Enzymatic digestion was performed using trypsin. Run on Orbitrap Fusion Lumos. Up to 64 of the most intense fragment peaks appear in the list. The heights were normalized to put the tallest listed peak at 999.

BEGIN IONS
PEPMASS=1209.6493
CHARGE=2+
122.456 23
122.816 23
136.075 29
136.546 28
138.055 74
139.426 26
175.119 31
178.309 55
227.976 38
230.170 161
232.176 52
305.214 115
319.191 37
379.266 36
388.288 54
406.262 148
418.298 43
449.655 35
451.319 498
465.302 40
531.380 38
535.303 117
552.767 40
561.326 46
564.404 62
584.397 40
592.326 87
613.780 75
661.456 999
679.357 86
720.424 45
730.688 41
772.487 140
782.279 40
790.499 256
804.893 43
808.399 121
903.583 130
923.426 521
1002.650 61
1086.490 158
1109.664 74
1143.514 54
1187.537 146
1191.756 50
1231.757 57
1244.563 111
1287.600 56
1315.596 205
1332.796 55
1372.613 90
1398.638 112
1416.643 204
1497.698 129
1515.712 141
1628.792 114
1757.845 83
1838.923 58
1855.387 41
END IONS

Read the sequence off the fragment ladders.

The precursor at m/z 1209.6493 with charge 2+ has a neutral mass of 2417.284 Da.

In the y series, reading runs from the C-terminus and begins at water plus a proton (19.018):
y1 451.319: +432.301 = K(+304.21)
y2 564.404: +113.085 = L/I
y3 661.456: +97.052 = P
y4 790.499: +129.043 = E
y5 903.583: +113.084 = L/I
y6 1002.650: +99.067 = V
y ion 1231.757: +229.107 = a gap consistent with Q + T
y ion 1332.796: +101.039 = T
The gap from the last y ion to the whole peptide (MH+) is 1085.50, which corresponds to an open gap

Starting from a proton (1.007), the b series reads from the N-terminus:
b1 406.262: +405.255 = T with the terminal +304.21
b2 535.303: +129.041 = E
b3 592.326: +57.023 = G
b4 679.357: +87.031 = S
b5 808.399: +129.042 = E
b6 923.426: +115.027 = D
b7 1086.490: +163.064 = Y
b8 1187.537: +101.047 = T
b9 1244.563: +57.026 = G
b10 1315.596: +71.033 = A
b11 1416.643: +101.047 = T
b12 1515.712: +99.069 = V
b13 1628.792: +113.080 = L/I
b14 1757.845: +129.053 = E
MH+ - H2O - last b ion: 642.44 = an open gap

The spectrum is assigned to [TMTpro]-TEGSEDYTGATVIEPLK[TMTpro], calculated mass 2417.282 Da. The ladders do not distinguish L from I.

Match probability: 0.99
Fragment ions: y3 661.456; b6 923.426; y1 451.319; y4 790.499; b10 1315.596; b11 1416.643; b7 1086.490; b1 406.262; b8 1187.537; b12 1515.712; y4-H2O 772.487; y5 903.583; b12-H2O 1497.698; b5 808.399; b2 535.303; intact tag 305.214; b13 1628.792; b11-H2O 1398.638; b9 1244.563; b3 592.326; b4 679.357; b14 1757.845; y2 564.404; y6 1002.650; y9 1231.757; a10 1287.600; y10 1332.796; imm. Y 136.075